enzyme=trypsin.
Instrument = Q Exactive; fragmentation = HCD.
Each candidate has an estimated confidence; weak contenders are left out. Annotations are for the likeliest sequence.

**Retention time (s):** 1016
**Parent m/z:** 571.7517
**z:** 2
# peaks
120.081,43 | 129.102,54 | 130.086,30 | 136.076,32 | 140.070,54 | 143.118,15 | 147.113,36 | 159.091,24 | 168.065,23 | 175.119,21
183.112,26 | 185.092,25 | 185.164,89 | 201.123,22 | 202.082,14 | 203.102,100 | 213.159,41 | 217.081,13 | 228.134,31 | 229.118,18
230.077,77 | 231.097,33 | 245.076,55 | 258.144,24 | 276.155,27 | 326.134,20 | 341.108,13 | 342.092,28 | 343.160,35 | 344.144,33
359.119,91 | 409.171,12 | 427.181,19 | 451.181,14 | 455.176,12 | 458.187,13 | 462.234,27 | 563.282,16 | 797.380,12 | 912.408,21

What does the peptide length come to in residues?
Residue count: 9.

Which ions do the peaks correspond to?
147.113 [y1] | 276.155 [y2] | 462.234 [y3] | 563.282 [y4] | 797.380 [y6] | 912.408 [y7] | 231.097 [b2] | 129.102 [y1-H2O] | 130.086 [y1-NH3] | 258.144 [y2-H2O] | 203.102 [a2] | 451.181 [internal-DSFT] | 120.081 [immonium F] | 159.091 [immonium W]

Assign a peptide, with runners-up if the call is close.
TEDSFTWEK
Assignment confidence: 0.99